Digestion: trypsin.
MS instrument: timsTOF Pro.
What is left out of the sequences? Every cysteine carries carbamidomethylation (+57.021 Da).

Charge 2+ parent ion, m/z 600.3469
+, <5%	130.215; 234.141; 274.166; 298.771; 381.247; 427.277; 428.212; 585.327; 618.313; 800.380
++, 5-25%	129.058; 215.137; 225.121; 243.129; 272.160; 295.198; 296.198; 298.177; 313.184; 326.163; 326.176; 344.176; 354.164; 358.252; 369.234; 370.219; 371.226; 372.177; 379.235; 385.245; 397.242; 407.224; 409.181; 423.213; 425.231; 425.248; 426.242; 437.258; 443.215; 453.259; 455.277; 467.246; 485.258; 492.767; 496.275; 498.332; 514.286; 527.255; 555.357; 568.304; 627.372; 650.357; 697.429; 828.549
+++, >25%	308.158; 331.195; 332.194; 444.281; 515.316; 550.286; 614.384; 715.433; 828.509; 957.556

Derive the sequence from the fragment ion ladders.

Precursor m/z 600.3469 at 2+ works out to 1198.679 Da neutral mass.

Here is the y series, read from the C-terminus and starting from water plus a proton (19.018):
y2 234.141: +215.123 = tentatively K + S, order unknown
y3 331.195: +97.054 = P
y4 444.281: +113.086 = L/I
y5 515.316: +71.035 = A
y6 614.384: +99.068 = V
y7 715.433: +101.049 = T
y8 828.509: +113.076 = L/I
y9 957.556: +129.047 = E
Going from the last y ion to the whole peptide (MH+): 242.13 = tentatively E + L/I, or K + N, order unknown

b fragments, read from the N-terminus, starting with one proton (1.007):
b2 243.129: +242.122 = tentatively E + L/I, or K + N, order unknown
b3 372.177: +129.048 = E
b4 485.258: +113.081 = L/I

Partial sequence: <242.122>ELTVALP<215.123>. Each L may be isoleucine.

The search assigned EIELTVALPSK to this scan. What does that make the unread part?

The gap of 242.122 is EI, calculated 242.127.
The gap of 215.123 is SK, calculated 215.127.
Calculated mass 1198.681 Da; observed 1198.679 Da.

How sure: secure
Peaks accounted for:
| m/z | ion |
|---|---|
| 715.433 | y7 |
| 331.195 | y3 |
| 614.384 | y6 |
| 828.509 | y8 |
| 515.316 | y5 |
| 957.556 | y9 |
| 444.281 | y4 |
| 215.137 | a2 |
| 354.164 | b3-18 |
| 272.160 | int. TVA |
| 313.184 | y3-18 |
| 385.245 | int. LTVA |
| 372.177 | b3 |
| 467.246 | b4-18 |
| 243.129 | b2 |
| 485.258 | b4 |
| 697.429 | y7-18 |
| 568.304 | b5-18 |
| 298.177 | int. LPS |
| 225.121 | b2-18 |
| 344.176 | a3 |
| 234.141 | y2 |
| 381.247 | int. VALP |